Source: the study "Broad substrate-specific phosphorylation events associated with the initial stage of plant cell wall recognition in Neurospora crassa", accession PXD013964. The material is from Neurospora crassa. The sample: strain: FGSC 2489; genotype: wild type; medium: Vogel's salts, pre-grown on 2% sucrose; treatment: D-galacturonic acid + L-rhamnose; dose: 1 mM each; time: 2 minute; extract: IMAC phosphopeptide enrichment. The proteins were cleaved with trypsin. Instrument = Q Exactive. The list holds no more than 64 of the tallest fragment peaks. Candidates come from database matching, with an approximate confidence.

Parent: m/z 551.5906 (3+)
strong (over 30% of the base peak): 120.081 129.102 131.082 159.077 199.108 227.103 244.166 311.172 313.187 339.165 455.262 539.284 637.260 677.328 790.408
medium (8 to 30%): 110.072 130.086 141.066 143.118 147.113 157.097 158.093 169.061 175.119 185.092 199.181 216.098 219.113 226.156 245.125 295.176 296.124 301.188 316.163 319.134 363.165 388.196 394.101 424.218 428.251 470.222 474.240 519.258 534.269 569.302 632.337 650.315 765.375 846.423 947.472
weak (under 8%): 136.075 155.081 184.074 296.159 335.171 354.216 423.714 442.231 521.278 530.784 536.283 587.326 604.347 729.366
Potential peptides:
  SAGFKADLPEPES[Phospho]PK | 0.99
Molecular formula: C70H110N17O27P | Calculated mass: 1651.7495 Da | Explained intensity: 64% | Protein match: Ribonucleoside-diphosphate reductase large chain (rnr-1, Q9UW15) | Position in protein: 846-860 | Species: Neurospora crassa | Neutral mass: 1651.750 Da
Fragment matches: 147.11 = y1 | 244.17 = y2 | 637.26 = y5 | 319.13 = y5++ | 159.08 = b2 | 216.10 = b3 | 363.17 = b4 | 677.33 = b7 | 339.17 = b7++ | 790.41 = b8 | 129.10 = y1-H2O | 130.09 = y1-NH3 | 226.16 = y2-H2O | 313.19 = y3-H3PO4 | 157.10 = y3-H3PO4++ | 442.23 = y4-H3PO4 | 539.28 = y5-H3PO4 | 765.38 = y7-H3PO4 | 141.07 = b2-H2O | 474.24 = b5-NH3 | 131.08 = a2 | 335.17 = a4 | 199.11 = PE-CO internal | 227.10 = PE internal | 394.10 = PES[Phospho] internal | 428.25 = KADL internal | 120.08 = imm(F)